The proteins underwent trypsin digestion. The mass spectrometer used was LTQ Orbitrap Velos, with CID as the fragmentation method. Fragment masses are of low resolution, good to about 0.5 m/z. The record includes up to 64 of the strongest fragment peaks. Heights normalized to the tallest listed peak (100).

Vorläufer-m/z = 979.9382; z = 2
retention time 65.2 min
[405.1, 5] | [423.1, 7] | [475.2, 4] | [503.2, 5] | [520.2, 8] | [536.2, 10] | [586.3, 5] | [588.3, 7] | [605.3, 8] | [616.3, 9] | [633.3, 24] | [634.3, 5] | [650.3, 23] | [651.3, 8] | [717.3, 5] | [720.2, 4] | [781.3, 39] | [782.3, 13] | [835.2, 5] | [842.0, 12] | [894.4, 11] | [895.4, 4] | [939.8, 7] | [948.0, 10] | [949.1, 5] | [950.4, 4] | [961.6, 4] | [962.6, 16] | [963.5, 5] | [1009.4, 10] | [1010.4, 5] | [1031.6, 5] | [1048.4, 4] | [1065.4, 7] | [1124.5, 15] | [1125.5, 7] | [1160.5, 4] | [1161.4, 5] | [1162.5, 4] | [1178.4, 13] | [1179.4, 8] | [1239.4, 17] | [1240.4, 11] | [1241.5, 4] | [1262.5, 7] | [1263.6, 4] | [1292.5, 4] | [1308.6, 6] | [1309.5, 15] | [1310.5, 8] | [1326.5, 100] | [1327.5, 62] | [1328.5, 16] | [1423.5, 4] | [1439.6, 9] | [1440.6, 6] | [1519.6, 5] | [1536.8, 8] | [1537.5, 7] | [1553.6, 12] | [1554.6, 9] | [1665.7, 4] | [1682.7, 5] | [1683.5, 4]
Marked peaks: 405.1 is y3-H2O, 423.1 is y3, 503.2 is b4-NH3, 520.2 is b4, 536.2 is y4, 605.3 is a5, 616.3 is b5-NH3, 633.3 is b5, 634.3 is b5 M+1, 650.3 is y5, 651.3 is y5 M+1, 781.3 is y6, 782.3 is y6 M+1, 835.2 is b7, 842.0 is y14²⁺, 894.4 is y7, 895.4 is y7 M+1, 950.4 is b8, 1009.4 is y8, 1010.4 is y8 M+1, 1048.4 is b9-NH3, 1065.4 is b9, 1124.5 is y9, 1125.5 is y9 M+1, 1160.5 is b10-H2O, 1161.4 is b10-NH3, 1162.5 is b10-NH3 M+1, 1178.4 is b10, 1179.4 is b10 M+1, 1239.4 is y10, 1240.4 is y10 M+1, 1292.5 is b11-NH3, 1309.5 is b11, 1310.5 is b11 M+1, 1326.5 is y11, 1327.5 is y11 M+1, 1423.5 is b12, 1439.6 is y12, 1440.6 is y12 M+1, 1519.6 is b13-NH3, 1536.8 is b13, 1553.6 is y13, 1554.6 is y13 M+1, 1682.7 is y14, 1683.5 is y14 M+1
Match: YIENISDDDIMNLEM[Oxidation]K
Reliability: confident
Mods: oxidation on M15 | Intensity explained: 82% | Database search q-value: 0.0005 | Observed mass: 1957.862 Da | Order not shown by the fragments: Y1-I2, E14-K16